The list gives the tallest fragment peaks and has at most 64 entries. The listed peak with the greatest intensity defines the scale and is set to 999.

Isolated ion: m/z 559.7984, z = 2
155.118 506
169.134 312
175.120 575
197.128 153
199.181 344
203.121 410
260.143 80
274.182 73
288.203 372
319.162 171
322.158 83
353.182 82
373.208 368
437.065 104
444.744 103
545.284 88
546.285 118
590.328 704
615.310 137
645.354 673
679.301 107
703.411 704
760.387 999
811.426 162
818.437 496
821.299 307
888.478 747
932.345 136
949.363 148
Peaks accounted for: 175.120 y1+ | 288.203 y2+ | 546.285 y4+ | 645.354 y5+ | 760.387 y6+ | 888.478 y7+ | 444.744 y7++ | 203.121 a2+ | 260.143 internal MK
Candidates, best first:
1) VMKDVEELR	0.99
Calculated monoisotopic mass: 1117.5801 Da; Bonds covered: 6 of 8; Precursor neutral mass: 1117.582 Da

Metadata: Taxon: Salmo salar. Digest: trypsin. These spectra were measured on Q Exactive.